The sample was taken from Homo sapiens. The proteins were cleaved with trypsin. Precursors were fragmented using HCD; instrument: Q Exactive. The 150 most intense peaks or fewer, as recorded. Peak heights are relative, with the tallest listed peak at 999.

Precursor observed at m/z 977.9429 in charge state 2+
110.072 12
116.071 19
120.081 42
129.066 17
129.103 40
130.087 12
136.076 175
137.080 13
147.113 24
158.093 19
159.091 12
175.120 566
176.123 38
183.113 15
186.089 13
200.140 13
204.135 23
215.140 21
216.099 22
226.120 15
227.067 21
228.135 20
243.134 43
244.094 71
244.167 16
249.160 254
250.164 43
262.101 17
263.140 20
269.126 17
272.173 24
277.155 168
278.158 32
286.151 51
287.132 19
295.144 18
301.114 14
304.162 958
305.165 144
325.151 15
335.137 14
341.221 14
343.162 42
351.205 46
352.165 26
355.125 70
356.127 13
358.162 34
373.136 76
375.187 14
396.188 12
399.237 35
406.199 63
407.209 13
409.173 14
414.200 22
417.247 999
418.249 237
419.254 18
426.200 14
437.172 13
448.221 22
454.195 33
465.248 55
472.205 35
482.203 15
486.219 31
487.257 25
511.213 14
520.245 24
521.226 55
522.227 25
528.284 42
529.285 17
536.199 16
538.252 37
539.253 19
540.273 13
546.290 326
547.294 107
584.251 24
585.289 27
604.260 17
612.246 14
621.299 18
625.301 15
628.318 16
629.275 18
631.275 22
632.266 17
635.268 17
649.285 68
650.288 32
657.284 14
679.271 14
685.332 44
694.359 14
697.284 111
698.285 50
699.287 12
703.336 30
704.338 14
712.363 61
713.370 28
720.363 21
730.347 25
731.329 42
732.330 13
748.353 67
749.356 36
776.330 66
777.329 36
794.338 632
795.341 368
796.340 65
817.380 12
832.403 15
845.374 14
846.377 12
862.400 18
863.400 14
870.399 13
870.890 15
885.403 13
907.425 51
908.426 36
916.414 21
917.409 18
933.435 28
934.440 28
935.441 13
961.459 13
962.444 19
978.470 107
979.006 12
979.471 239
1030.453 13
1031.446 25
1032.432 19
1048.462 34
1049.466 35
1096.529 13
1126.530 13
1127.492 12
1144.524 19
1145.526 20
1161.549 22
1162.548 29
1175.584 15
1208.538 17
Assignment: YLEDQVNADLPC[+47.9847]EIER
Match probability: 90%
Modified residues: trioxidation on C12; Calculated monoisotopic mass: 1953.8626 Da; Mass error: +4.4 ppm; Matched intensity: 79%; Bond coverage: 14 of 15; Species: Homo sapiens
Annotated peaks:
136.076,immonium Y
137.080,immonium Y iso1
158.093,y_1-NH3+
175.120,y_1+
176.123,y_1+ iso1
186.089,int NA
200.140,int QV-CO
215.140,int LE-CO
216.099,int DQ-CO
228.135,int QV
243.134,int LE
244.094,int DQ
249.160,a_2+
250.164,a_2+ iso1
277.155,b_2+
278.158,b_2+ iso1
286.151,y_2-H2O+
301.114,int NAD
304.162,y_2+
305.165,y_2+ iso1
343.162,int DQV
355.125,int EDQ-H2O
356.127,int EDQ-H2O iso1
358.162,int LED
373.136,int EDQ
399.237,y_3-H2O+
406.199,b_3+
414.200,int NADL
417.247,y_3+
418.249,y_3+ iso1
419.254,y_3+ iso2
472.205,int EDQV
486.219,int LEDQ
521.226,b_4+
522.227,b_4+ iso1
528.284,y_4-H2O+
529.285,y_4-H2O+ iso1
546.290,y_4+
547.294,y_4+ iso1
631.275,b_5-H2O+
649.285,b_5+
650.288,b_5+ iso1
679.271,y_5-H2O+
697.284,y_5+
698.285,y_5+ iso1
699.287,y_5+ iso2
720.363,a_6+
730.347,b_6-H2O+
731.329,b_6-NH3+
732.330,b_6-NH3+ iso1
748.353,b_6+
749.356,b_6+ iso1
776.330,y_6-H2O+
777.329,y_6-H2O+ iso1
794.338,y_6+
795.341,y_6+ iso1
796.340,y_6+ iso2
845.374,b_7-NH3+
846.377,b_7-NH3+ iso1
862.400,b_7+
863.400,b_7+ iso1
907.425,y_7+
908.426,y_7+ iso1
916.414,b_8-NH3+
933.435,b_8+
934.440,b_8+ iso1
935.441,b_8+ iso2
1030.453,b_9-H2O+
1048.462,b_9+
1049.466,b_9+ iso1
1144.524,b_10-NH3+
1145.526,b_10-NH3+ iso1
1161.549,b_10+
1162.548,b_10+ iso1